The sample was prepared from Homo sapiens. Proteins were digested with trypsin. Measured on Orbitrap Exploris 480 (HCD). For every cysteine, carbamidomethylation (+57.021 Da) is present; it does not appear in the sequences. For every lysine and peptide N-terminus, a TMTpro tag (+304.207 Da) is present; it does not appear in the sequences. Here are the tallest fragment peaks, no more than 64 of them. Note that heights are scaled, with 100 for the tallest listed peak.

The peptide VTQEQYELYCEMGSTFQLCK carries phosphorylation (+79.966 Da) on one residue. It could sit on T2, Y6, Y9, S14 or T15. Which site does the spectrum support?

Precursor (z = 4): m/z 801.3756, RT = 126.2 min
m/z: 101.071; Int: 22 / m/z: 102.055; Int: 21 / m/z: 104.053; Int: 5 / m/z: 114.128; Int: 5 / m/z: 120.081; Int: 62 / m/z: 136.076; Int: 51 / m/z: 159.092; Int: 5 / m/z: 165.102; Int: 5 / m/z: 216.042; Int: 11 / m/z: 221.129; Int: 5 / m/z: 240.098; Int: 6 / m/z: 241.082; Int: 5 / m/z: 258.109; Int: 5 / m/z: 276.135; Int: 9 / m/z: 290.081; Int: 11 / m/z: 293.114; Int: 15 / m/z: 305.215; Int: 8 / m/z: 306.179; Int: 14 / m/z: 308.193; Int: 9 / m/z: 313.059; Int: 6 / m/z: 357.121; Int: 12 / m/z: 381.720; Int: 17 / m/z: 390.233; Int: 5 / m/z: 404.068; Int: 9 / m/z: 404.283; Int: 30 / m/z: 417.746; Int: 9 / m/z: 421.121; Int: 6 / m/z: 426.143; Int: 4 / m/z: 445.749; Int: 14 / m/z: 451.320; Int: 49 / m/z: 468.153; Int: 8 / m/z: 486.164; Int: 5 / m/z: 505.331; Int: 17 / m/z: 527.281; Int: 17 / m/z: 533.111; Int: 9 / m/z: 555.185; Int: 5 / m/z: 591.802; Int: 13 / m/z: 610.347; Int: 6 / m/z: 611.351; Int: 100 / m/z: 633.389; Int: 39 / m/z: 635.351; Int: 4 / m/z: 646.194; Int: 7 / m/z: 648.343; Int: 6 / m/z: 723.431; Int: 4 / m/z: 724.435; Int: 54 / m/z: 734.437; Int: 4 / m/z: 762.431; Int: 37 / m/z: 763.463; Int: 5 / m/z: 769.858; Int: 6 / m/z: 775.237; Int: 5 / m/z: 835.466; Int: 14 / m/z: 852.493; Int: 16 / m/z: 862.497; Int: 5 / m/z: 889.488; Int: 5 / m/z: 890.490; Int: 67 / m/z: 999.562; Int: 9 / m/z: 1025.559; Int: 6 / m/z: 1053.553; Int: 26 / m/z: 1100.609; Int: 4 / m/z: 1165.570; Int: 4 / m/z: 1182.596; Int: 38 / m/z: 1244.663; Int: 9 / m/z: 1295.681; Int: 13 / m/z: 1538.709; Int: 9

With the modification on Y9 there is a fit to b6+ at 1053.553, b7+ at 1182.596 and b8+ at 1295.681; with it on Y6 there is not. Y9, not S14, is consistent with y8+ at 1244.663 and b9+ at 1538.709. Ion(s) y6+ at 1100.609, y8+ at 1244.663 and b9+ at 1538.709: match for Y9, no match for T15. The modification is on Y9: VTQEQYELY[Phospho]CEMGSTFQLCK.

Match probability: 99%
Peak labels:
m/z 451.320: y1+
m/z 611.351: y2+
m/z 306.179: y2++
m/z 724.435: y3+
m/z 852.493: y4+
m/z 999.562: y5+
m/z 1100.609: y6+
m/z 1244.663: y8+
m/z 404.283: b1+
m/z 505.331: b2+
m/z 633.389: b3+
m/z 762.431: b4+
m/z 890.490: b5+
m/z 1053.553: b6+
m/z 1182.596: b7+
m/z 1295.681: b8+
m/z 1538.709: b9+
m/z 835.466: y4-NH3+
m/z 1165.570: b7-NH3+
m/z 734.437: a4+
m/z 862.497: a5+
m/z 1025.559: a6+
m/z 240.098: internal QE-H2O
m/z 258.109: internal QE
m/z 276.135: internal FQ
m/z 290.081: internal CE
m/z 293.114: internal YE
m/z 357.121: internal LY[Phospho]
m/z 404.068: internal Y[Phospho]C
m/z 421.121: internal CEM
m/z 468.153: internal ELY[Phospho]-H2O
m/z 486.164: internal ELY[Phospho]
m/z 533.111: internal Y[Phospho]CE
m/z 646.194: internal ELY[Phospho]C
m/z 101.071: immonium Q
m/z 102.055: immonium E
m/z 104.053: immonium M
m/z 120.081: immonium F
m/z 136.076: immonium Y
m/z 216.042: immonium Y(ph)
m/z 305.215: intact tag